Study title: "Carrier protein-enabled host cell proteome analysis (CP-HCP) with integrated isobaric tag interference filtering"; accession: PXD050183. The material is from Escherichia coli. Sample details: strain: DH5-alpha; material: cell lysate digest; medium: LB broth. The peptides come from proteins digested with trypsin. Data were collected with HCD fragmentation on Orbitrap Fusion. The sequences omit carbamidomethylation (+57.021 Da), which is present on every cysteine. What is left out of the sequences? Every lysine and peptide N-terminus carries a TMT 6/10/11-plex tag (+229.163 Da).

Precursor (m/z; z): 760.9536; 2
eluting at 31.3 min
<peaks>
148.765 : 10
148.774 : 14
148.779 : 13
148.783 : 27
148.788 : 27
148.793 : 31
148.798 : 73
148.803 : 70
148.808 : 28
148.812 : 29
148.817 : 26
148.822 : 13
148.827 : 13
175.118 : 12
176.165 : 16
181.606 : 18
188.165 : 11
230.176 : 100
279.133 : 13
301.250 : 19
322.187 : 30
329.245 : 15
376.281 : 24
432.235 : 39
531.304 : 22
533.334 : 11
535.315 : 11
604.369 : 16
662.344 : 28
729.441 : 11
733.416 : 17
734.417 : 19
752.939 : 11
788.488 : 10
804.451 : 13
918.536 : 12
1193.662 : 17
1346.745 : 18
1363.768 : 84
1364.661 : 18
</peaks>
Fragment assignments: y1 = 376.281, y5 = 788.488, b1 = 329.245, b3 = 533.334, b4 = 604.369, b5 = 733.416, b6 = 804.451, a1 = 301.250
Match: VGFAEALNNK
Est. probability: 0.85
Not ruled out: none
Formula: C63[13C]8H115N15[15N]2O19
Mass error: +10.7 ppm
Share of listed intensity explained: 13%
Backbone bonds with an ion: 6 of 9
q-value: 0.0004
Protein: Acid stress chaperone HdeA (hdeA, P0AET0)
Protein's organism: Escherichia coli
Measured neutral mass: 1519.893 Da
Peptide ends: one end was not made by the enzyme